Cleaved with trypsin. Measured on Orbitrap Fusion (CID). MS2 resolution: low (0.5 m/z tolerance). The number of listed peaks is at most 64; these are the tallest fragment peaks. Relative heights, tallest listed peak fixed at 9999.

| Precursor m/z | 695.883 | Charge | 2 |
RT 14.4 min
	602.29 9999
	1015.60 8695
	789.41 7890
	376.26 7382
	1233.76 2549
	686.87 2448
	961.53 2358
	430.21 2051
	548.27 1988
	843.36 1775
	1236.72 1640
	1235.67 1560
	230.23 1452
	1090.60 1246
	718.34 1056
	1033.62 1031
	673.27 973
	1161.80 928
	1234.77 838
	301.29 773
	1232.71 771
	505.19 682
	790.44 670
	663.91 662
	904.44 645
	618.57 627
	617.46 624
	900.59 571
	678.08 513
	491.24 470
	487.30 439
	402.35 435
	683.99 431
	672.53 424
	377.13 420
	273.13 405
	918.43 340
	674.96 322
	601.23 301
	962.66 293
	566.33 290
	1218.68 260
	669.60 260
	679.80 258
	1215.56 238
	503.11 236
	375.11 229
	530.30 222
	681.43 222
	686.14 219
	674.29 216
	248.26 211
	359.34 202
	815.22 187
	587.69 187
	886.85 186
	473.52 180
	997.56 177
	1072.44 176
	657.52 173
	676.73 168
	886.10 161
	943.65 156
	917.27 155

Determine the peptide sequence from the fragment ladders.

The uncharged mass of the precursor at m/z 695.883 (2+) is 1389.751 Da.

y series, C-terminal residue first, counted from water plus a proton (19.018):
y1 376.26: +357.24 = K(+229.16)
y2 491.24: +114.98 = D
y3 548.27: +57.03 = G
y? 718.34: +170.07 = a gap, perhaps A + V, or G + L/I
y? 789.41: +71.07 = A
y? 904.44: +115.03 = D
y? 961.53: +57.09 = G
y? 1090.60: +129.07 = E
Going from the last y ion to the whole peptide (MH+): 300.16 = A with the terminal +229.16

b series read N-terminus first; origin at a proton (1.007):
b1 301.29: +300.28 = A with the terminal +229.16
b2 430.21: +128.92 = E
b3 487.30: +57.09 = G
b4 602.29: +114.99 = D
b5 673.27: +70.98 = A
b? 843.36: +170.09 = a gap, perhaps A + V, or G + L/I
b? 1015.60: +172.24 = a gap, perhaps A + T, or D + G
The gap from the last b ion to the whole peptide (MH+, less water) is 357.15, which corresponds to K(+229.16)

These singly charged ions give only part of the sequence: (tmt)-AEGDA<170.09>GDK(tmt).

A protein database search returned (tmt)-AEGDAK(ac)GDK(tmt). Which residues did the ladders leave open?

170.09 = K(ac) (calculated 170.106)
Whole peptide: calculated 1389.751 Da, measured 1389.751.

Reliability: very strong
Fragment ions: a1 273.13; b1 301.29; y1 376.26; y1 M+1 377.13; a2 402.35; b2 430.21; b3 487.30; y2 491.24; y3-H2O 530.30; y3 548.27; b4 602.29; b5 673.27; b5 M+1 674.29; p-H2O++ 686.87; y4 718.34; y5 789.41; y5 M+1 790.44; b6 843.36; y6 904.44; y7 961.53; y7 M+1 962.66; b8 1015.60; y8 1090.60